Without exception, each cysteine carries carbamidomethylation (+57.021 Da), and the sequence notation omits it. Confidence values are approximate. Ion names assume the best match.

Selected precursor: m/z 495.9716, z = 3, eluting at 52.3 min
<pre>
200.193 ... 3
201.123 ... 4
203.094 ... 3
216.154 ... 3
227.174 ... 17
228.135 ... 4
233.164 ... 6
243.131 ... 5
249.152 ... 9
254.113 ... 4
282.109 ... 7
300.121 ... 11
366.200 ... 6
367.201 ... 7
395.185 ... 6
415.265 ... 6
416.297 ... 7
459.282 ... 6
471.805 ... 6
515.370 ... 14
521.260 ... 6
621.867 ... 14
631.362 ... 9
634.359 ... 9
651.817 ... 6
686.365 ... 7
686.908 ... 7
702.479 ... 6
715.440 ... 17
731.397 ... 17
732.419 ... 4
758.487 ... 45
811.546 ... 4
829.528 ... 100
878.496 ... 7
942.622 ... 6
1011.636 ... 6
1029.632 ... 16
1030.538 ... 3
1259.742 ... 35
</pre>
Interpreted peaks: 416.297 [y3 +LKR]; 515.370 [y4 +V]; 758.487 [y7 +GSV]; 829.528 [y8 +A]; 415.265 [y8²⁺]; 942.622 [y9 +I]; 471.805 [y9²⁺]; 1029.632 [y10 +S]; 1259.742 [y12 +ET]; 686.908 [y13²⁺ +I]; 227.174 [b2 +LI]; 1011.636 [y10-H2O]; 621.867 [y12-NH3²⁺]; 201.123 [internal-SI]
Top candidate: LIETSIAGSVVLKR
Probability: 0.99
Molecular formula: C66H120N18O20
Theoretical neutral mass: 1484.8926 Da
Precursor mass error: +0.2 ppm
Bond coverage: 8 of 13
Stretches of unproven order: E3-T4, G8-V10, L12-R14

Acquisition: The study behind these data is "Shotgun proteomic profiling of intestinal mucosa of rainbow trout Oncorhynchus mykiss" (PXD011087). Sample: Oncorhynchus mykiss. Peptides were generated by digestion with trypsin. Spectra from TripleTOF 5600.